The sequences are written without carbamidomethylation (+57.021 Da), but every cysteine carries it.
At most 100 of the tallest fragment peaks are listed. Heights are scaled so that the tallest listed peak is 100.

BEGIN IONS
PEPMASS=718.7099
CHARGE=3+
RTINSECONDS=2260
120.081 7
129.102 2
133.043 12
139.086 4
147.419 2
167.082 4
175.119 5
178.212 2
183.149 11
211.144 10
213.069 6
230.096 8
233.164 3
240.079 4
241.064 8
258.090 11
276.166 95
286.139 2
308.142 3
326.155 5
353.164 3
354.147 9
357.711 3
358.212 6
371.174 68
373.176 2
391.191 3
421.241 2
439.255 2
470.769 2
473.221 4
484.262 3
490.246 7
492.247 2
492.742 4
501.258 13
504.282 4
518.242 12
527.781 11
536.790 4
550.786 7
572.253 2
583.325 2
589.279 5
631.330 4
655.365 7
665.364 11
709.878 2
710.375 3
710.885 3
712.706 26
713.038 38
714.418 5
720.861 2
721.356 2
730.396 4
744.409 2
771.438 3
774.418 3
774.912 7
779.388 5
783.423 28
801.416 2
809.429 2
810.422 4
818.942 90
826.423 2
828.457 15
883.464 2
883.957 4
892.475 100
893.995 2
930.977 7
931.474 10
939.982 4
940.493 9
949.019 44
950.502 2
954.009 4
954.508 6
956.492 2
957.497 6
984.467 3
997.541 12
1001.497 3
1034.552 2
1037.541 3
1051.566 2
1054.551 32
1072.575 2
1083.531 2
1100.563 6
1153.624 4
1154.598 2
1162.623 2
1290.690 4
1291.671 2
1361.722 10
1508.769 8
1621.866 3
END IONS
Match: CPLFAQQRVPEGGPLLDTR, secure
PTMs: only the fixed ones
Elemental formula: C94H152N28O28S
Error: +1.3 ppm
Intensity explained: 84%
Stretches of unproven order: P14-L15
Ion assignments:
mz,ion
175.119,y1
276.166,y2
391.191,y3
504.282,y4
714.418,y6
357.711,y6(2+)
771.438,y7
828.457,y8
957.497,y9
1054.551,y10
527.781,y10(2+)
1153.624,y11
655.365,y12(2+)
783.423,y14(2+)
818.942,y15(2+)
892.475,y16(2+)
949.019,y17(2+)
997.541,y18(2+)
665.364,y18(3+)
258.090,b2
371.174,b3
518.242,b4
589.279,b5
1001.497,b8
501.258,b8(2+)
1100.563,b9
550.786,b9(2+)
720.861,b13(2+)
939.982,b17(2+)
710.885,y13-NH3(2+)
774.418,y14-H2O(2+)
774.912,y14-NH3(2+)
883.464,y16-H2O(2+)
883.957,y16-NH3(2+)
240.079,b2-H2O
353.164,b3-H2O
984.467,b8-NH3
492.247,b8-H2O(2+)
492.742,b8-NH3(2+)
1083.531,b9-NH3
930.977,b17-H2O(2+)
931.474,b17-NH3(2+)
133.043,a1
230.096,a2
490.246,a4
1072.575,a9
712.706,p-H2O(3+)
713.038,p-NH3(3+)
183.149,int PL-CO
211.144,int PL
358.212,int PLF
439.255,int PLLD
484.262,int AQQR
120.081,Imm-F
721.356,b13(2+) iso1
940.493,b17(2+) iso1

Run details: Sample details: run type: standard; material: synthetic tryptic peptide pool. Run on Orbitrap Fusion ETD, fragmented with HCD. These are synthetic peptides, not a digest.